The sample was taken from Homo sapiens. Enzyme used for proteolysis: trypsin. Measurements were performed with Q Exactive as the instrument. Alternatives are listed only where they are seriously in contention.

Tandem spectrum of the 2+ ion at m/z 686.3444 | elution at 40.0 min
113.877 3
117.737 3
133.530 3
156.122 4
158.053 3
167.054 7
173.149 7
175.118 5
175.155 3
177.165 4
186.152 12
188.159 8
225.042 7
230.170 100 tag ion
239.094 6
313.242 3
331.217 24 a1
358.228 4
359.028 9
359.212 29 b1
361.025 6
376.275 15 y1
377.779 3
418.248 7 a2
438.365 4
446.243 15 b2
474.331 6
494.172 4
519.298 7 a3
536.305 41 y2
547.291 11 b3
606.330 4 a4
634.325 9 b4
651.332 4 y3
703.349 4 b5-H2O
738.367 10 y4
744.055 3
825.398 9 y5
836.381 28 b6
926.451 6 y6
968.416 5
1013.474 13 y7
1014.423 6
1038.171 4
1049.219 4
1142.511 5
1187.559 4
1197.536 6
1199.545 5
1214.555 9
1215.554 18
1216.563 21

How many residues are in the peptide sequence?
The peptide has 8 residues.

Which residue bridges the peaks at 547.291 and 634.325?
Difference 87.034, in line with serine (S) (residue mass 87.032).

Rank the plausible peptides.
* (+229.16)-ESTSSDC(+57.02)K(+229.16) (0.99)

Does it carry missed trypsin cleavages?
None present.

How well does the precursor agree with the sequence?
m/z (calc) = 686.3449; error = -0.8 ppm.

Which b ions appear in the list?
b1, b2, b3, b4 and b6.